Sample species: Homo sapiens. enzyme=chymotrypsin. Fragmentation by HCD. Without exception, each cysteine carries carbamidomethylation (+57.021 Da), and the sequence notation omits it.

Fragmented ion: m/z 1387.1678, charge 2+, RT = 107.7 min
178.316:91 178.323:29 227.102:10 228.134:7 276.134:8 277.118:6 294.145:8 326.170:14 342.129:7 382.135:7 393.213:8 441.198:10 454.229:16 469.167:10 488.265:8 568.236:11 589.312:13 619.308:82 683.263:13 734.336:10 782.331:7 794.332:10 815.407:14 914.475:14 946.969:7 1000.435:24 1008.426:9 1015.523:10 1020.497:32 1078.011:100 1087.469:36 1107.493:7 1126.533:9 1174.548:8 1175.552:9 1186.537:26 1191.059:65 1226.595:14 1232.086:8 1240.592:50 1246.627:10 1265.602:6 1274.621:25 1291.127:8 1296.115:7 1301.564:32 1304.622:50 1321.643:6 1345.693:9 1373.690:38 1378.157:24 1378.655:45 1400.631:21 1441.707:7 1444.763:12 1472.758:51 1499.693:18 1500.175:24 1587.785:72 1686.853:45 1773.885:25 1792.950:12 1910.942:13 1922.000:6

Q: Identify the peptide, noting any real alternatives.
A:
  MISRTPEVTCVVVDVSHEDPEVQF (0.99)

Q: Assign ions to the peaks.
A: 294.145 = y2, 393.213 = y3, 619.308 = y5, 734.336 = y6, 1000.435 = y8, 1087.469 = y9, 1186.537 = y10, 1301.564 = y11, 1400.631 = y12, 1499.693 = y13, 1321.643 = y23^2+, 488.265 = b4, 589.312 = b5, 815.407 = b7, 914.475 = b8, 1015.523 = b9, 1175.552 = b10, 1274.621 = b11, 1373.690 = b12, 1472.758 = b13, 1587.785 = b14, 1686.853 = b15, 1773.885 = b16, 1910.942 = b17, 1020.497 = b18^2+, 1078.011 = b19^2+, 1126.533 = b20^2+, 1191.059 = b21^2+, 1240.592 = b22^2+, 1304.622 = b23^2+, 276.134 = y2-H2O, 277.118 = y2-NH3, 946.969 = b17-H2O^2+, 1232.086 = b22-NH3^2+, 1296.115 = b23-NH3^2+, 1246.627 = a11, 1345.693 = a12, 1444.763 = a13, 1378.157 = p-H2O^2+, 1378.655 = p-NH3^2+, 227.102 = internal PE, 228.134 = internal VQ, 326.170 = internal PEV, 342.129 = internal EDP, 382.135 = internal HED, 441.198 = internal DPEV, 454.229 = internal PEVQ, 469.167 = internal SHED

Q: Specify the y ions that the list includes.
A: y2, y3, y5, y6, y8, y9, y10, y11, y12, y13 and y23.

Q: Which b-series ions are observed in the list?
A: b4, b5, b7, b8, b9, b10, b11, b12, b13, b14, b15, b16, b17, b18, b19, b20, b21, b22 and b23.